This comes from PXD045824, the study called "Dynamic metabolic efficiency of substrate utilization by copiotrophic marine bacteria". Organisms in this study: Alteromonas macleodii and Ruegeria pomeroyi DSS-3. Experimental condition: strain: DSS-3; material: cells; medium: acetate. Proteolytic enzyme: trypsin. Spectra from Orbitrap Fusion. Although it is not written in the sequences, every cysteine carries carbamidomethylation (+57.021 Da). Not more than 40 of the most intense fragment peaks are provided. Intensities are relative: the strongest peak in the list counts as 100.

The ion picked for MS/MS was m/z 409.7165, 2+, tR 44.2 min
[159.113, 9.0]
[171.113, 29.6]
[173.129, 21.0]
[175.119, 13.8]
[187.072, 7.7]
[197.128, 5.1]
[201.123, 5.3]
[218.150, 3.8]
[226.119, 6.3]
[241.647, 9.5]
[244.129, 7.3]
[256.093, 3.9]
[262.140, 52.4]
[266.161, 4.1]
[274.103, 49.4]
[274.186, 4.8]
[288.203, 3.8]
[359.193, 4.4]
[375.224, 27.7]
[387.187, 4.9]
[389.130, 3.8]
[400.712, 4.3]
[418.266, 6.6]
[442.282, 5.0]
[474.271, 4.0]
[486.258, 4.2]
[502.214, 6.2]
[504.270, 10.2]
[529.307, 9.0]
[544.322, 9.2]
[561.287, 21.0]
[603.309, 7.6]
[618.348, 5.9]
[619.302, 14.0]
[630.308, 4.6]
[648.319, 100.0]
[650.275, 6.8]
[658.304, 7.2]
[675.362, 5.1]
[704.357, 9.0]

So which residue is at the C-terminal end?
Residue: lysine (K).

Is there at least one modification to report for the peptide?
Negative.

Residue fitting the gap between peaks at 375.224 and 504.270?
Taking the difference yields 129.046, in agreement with glutamate (E), residue mass 129.043.

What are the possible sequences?
GLSGEIDK, probability 99%

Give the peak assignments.
171.113	b2
173.129	int. LS-CO
187.072	int. GE
201.123	int. LS
244.129	y2-H2O
256.093	int. SGE-H2O
262.140	y2
274.103	int. SGE
375.224	y3
387.187	int. LSGE
400.712	p-H2O++
486.258	y4-H2O
504.270	y4
561.287	y5
630.308	y6-H2O
648.319	y6

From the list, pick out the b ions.
b2.

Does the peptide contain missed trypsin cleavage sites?
None.

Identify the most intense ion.
Ion y6 is the peak at m/z 648.319: the last 6 residues (SGEIDK), charge 1+.